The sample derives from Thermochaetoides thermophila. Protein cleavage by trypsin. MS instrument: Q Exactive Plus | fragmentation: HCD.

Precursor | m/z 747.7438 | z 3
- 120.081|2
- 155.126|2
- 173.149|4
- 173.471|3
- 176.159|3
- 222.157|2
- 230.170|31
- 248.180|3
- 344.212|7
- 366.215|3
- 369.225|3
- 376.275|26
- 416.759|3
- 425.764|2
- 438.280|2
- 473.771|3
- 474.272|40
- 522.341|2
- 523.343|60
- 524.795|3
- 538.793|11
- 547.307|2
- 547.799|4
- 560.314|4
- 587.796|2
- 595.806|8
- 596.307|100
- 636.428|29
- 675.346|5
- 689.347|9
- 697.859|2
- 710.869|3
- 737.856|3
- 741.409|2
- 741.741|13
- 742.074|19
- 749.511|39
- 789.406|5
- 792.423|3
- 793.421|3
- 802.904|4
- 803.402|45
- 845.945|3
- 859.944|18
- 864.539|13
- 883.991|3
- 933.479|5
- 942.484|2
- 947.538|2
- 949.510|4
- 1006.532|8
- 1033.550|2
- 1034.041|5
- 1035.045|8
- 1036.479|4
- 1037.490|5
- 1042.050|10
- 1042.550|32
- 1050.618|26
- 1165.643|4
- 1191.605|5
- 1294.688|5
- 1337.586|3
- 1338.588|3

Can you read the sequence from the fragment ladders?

Neutral precursor mass: 2240.210 Da, from m/z 747.7438 at charge 3+.

Reading the y ions from the C-terminus, with water plus a proton (19.018) as the start:
y1 376.275: +357.257 = K(+229.16)
y2 523.343: +147.068 = F
y3 636.428: +113.085 = L/I
y4 749.511: +113.083 = L/I
y5 864.539: +115.028 = D
y6 1050.618: +186.079 = W
y7 1165.643: +115.025 = D
y8 1294.688: +129.045 = E
Step from the last y ion to MH+: 946.53 = a gap (residues unknown)

Reading from the N-terminal end, the b series starts at a proton (1.007):
b1 344.212: +343.205 = N with the terminal +229.16
b ion 947.538: +603.326 = a gap (residues unknown)
b ion 1191.605: +244.067 = a gap (could be D + E, in either order)

Together the steps give [+229.1629]-N<603.326>EDWDLLFK[+229.1629], with each open stretch written as its mass. Read L as L or I.

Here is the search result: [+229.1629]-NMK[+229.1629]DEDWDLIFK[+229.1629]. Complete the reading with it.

603.326 = MK[+229.1629]D (calculated 603.325)
Its calculated mass is 2240.212 Da, and the precursor gives 2240.210.

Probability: 99%
Fragment annotation:
120.08 immonium F
230.17 cleaved tag
344.21 b1
376.28 y1
416.76 b3^2
474.27 b4^2
523.34 y2
538.79 b5^2
587.80 b6-17^2
596.31 b6^2
636.43 y3
689.35 b7^2
737.86 b8-18^2
741.74 prec-18^3
742.07 prec-17^3
749.51 y4
803.40 b9^2
859.94 b10^2
864.54 y5
883.99 y10^2
933.48 b11^2
947.54 b4
949.51 y11^2
1050.62 y6
1165.64 y7
1191.61 b6
1294.69 y8